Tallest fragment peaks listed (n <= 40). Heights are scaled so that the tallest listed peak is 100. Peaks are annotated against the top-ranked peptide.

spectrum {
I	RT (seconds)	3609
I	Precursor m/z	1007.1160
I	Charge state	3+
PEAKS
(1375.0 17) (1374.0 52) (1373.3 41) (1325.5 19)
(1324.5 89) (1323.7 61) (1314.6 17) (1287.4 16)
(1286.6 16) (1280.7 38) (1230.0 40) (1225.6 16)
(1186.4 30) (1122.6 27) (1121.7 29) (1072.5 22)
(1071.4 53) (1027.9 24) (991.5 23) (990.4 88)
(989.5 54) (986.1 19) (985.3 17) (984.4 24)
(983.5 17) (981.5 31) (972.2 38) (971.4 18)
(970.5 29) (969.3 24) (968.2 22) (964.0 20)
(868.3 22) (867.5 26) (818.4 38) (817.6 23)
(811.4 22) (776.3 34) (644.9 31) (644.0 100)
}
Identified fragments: 1286.6 -> y11; 644.0 -> y11 2+; 1071.4 -> y19 2+; 1121.7 -> y20 2+ +T; 1186.4 -> y21 2+ +E; 1230.0 -> y22 2+ +S; 1323.7 -> y24 2+ +ST; 1373.3 -> y25 2+ +V; 969.3 -> y26 3+ +C[Carbamidomethyl]; 867.5 -> b16 2+; 1314.6 -> y24-H2O 2+; 1287.4 -> y11 isotope
Sequence: NC[Carbamidomethyl]VSTSETPSDLAHYAPPWNYNPEGGR
Estimated confidence: 0.90
Formula: C130H187N37O45S | Calculated monoisotopic mass: 3018.3202 Da | Matched intensity: 34% | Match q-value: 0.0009 | Order not shown by the fragments: S4-T5, P9-A16, P17-R27

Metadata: Proteins were subjected to digestion with trypsin. For these spectra the fragmentation method was CID. Fragment m/z values are accurate only to about 0.5.